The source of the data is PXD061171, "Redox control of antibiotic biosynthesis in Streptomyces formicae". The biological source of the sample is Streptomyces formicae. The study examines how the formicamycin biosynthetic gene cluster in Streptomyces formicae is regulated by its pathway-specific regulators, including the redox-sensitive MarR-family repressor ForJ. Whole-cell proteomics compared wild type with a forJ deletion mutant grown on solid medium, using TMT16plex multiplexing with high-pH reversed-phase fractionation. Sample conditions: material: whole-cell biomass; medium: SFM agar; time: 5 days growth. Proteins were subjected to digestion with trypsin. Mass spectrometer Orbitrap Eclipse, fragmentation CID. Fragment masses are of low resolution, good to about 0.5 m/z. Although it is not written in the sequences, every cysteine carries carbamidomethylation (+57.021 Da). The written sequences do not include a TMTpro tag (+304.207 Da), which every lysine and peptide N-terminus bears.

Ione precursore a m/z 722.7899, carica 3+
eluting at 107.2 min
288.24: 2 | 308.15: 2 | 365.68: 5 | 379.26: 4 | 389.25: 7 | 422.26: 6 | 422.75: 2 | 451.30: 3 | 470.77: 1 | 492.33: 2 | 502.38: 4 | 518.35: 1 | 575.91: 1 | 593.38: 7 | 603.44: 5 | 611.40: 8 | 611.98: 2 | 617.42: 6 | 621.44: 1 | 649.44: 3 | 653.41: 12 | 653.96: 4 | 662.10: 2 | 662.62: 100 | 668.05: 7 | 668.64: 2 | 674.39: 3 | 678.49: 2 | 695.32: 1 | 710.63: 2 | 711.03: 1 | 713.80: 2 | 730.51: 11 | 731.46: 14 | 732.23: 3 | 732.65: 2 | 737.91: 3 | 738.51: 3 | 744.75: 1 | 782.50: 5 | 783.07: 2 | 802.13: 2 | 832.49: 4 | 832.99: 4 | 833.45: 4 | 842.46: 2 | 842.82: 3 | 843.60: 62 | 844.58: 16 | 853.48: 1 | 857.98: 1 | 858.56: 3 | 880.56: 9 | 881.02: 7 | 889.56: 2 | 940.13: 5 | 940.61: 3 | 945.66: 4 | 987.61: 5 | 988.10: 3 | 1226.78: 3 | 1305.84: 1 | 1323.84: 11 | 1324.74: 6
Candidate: VNVIIPPLALTGATLTIR
P(correct): 99%
Could also be: none
Modifications: only the fixed ones
Elemental formula: C94[13C]7H177N23[15N]2O26
Calculated monoisotopic mass: 2165.3472 Da
Mass error: +0.3 ppm
Matched intensity: 76%
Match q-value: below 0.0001
Protein's organism: Streptomyces formicae
Precursor neutral mass: 2165.348 Da
Order not fixed by the main ion series: V1-N2, P7-A9, I17-R18
Labelled peaks:
y2: 288.24
y3: 389.25
y4: 502.38
y5: 603.44
y6: 674.39
y7: 731.46
y8: 832.49
y9: 945.66
y12: 1226.78
y13: 1323.84
y13²⁺: 662.62
b2: 518.35
b3: 617.42
b4: 730.51
b5: 843.60
b6: 940.61
b9²⁺: 611.40
b10²⁺: 668.05
b13²⁺: 782.50
b14²⁺: 832.99
b16²⁺: 940.13
y13-H2O²⁺: 653.41
b15-H2O²⁺: 880.56
b17-H2O²⁺: 987.61
b5 13C: 844.58
y13 13C: 1324.74